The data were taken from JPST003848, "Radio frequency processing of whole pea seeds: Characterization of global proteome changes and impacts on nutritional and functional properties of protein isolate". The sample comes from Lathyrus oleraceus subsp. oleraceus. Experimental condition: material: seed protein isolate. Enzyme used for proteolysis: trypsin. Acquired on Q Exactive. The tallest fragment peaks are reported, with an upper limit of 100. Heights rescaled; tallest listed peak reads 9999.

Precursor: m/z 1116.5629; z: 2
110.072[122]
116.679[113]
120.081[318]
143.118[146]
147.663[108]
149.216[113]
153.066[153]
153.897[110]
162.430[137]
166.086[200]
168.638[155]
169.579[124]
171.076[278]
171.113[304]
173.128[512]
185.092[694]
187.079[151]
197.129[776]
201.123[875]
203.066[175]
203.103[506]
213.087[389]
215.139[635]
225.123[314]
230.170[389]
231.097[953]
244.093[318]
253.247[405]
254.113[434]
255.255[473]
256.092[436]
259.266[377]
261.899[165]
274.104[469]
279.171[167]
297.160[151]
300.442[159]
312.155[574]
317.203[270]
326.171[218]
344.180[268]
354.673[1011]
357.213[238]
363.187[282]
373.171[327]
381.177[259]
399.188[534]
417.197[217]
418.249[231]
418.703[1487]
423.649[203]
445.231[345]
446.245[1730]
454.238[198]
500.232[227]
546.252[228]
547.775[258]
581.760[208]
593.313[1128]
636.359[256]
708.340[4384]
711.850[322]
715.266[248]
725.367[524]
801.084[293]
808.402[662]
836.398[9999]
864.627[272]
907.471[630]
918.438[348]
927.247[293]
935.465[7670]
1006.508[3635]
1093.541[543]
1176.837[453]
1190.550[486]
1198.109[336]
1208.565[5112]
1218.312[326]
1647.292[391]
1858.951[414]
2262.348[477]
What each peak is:
* 166.09 = y1 +F
* 279.17 = y2 +L
* 317.20 = b1 +(+229.16)-S
* 446.25 = b2 +E
* 593.31 = b3 +F
* 708.34 = b4 +D
* 836.40 = b5 +Q
* 935.47 = b6 +V
* 1006.51 = b7 +A
* 1093.54 = b8 +S
* 1208.57 = b9 +D
* 918.44 = b6-NH3
* 1190.55 = b9-H2O
* 418.25 = a2
* 808.40 = a5
* 907.47 = a6
* 143.12 = int VA-CO
* 171.11 = int VA
* 173.13 = int SL-CO
* 185.09 = int TT-H2O
* 197.13 = int IT-H2O
* 201.12 = int SL
* 203.07 = int SD
* 203.10 = int TT
* 213.09 = int TE-H2O
* 215.14 = int IT
* 231.10 = int TE
* 244.09 = int DQ
* 256.09 = int ASD-H2O
* 274.10 = int ASD
* 326.17 = int ITE-H2O
* 344.18 = int ITE
* 373.17 = int VASD
* 417.20 = int SDIT
* 445.23 = int TELT
* 120.08 = imm(F)
* 230.17 = cleaved tag
Top candidate: (+229.16)-SEFDQVASDITELTTSLF (99%)
Share of listed intensity explained: 76%
Cleavages seen: 11 of 17
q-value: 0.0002
Source protein: H/ACA ribonucleoprotein complex subunit 2 (KIW84_041514, A0A9D5AS49)
Species: Pisum sativum
Measured neutral mass: 2231.111 Da
Residues the ladder does not order: I10-S16